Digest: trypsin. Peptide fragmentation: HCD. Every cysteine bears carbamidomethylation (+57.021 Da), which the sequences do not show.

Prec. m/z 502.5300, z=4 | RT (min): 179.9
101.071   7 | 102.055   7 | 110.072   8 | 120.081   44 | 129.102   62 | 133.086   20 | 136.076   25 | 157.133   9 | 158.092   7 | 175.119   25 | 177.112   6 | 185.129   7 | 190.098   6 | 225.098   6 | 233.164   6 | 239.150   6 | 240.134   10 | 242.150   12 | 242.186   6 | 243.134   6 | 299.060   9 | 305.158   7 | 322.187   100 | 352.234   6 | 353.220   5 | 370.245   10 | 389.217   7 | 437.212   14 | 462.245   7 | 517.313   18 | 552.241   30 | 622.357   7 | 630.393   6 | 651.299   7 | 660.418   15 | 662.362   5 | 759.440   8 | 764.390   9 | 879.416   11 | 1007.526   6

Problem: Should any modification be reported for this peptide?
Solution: No.

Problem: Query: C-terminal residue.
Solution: Residue: arginine (R).

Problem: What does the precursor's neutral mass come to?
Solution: Taking the proton mass 1.00728 off the m/z and then multiplying by 4 gives 2006.091 Da.

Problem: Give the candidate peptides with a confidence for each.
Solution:
1. KLQFLELQKDLVDDFR (prob. 99%)

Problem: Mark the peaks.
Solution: imm. Q (101.071), imm. E (102.055), imm. F (120.081), y1-NH3 (158.092), y1 (175.119), b3-NH3++ (177.112), int LQ (242.150), b2 (242.186), int LE (243.134), y2-NH3 (305.158), y2 (322.187), b3-H2O (352.234), b3-NH3 (353.220), b3 (370.245), int LQF (389.217), y3 (437.212), b4 (517.313), y4 (552.241), b10++ (622.357), b5 (630.393), b6 (759.440), y6 (764.390), y7 (879.416), y8 (1007.526)

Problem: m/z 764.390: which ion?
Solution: mz=764.390; ion=y6; description=the last 6 residues (LVDDFR), charge 1+